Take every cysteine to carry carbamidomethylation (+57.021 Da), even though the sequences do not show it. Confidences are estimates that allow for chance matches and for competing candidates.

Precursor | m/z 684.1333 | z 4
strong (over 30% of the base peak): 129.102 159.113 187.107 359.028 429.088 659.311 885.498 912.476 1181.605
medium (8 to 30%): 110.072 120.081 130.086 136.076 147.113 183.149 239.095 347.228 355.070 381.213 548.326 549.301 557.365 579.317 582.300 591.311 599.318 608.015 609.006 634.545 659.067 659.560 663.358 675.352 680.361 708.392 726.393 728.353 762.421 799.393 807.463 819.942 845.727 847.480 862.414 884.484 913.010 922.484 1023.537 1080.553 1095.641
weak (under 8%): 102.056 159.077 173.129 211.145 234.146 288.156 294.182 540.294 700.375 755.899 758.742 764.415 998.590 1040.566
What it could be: {"RIEAEEAIKGLN(deam)GQKPLGAAEPITVK": "near certain"}
Mods: deamidation on N12 | Elemental formula: C120H205N33O39 | Intensity explained: 48% | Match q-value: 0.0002 | Neutral mass: 2732.504 Da | Order taken from the database: R1-E5, G13-Q14, G18-E21, T24-V25
Peak labels:
- imm(E), 102.056
- y1-H2O, 129.102
- y1-NH3, 130.086
- y1, 147.113
- y3, 347.228
- b10-H2O++, 540.294
- y11++, 548.326
- b10++, 549.301
- y5, 557.365
- b16+++, 579.317
- b5, 599.318
- y18+++, 608.015
- b12++, 663.358
- b21+++, 726.393
- b6, 728.353
- b14++, 755.899
- b22+++, 758.742
- y15++, 762.421
- b7, 799.393
- b15++, 819.942
- y17++, 847.480
- a8, 884.484
- y9, 885.498
- b8, 912.476
- y10, 998.590
- b9-NH3, 1023.537
- b9, 1040.566
- b10-NH3, 1080.553
- y11, 1095.641

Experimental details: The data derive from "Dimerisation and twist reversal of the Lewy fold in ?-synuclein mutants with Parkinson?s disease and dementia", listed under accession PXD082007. The sample was taken from Homo sapiens. The sample: material: brain; extract: sarkosyl-insoluble fraction; method: label-free LC-MS/MS, Q Exactive Plus. Digestion protease: trypsin. Fragmentation | HCD.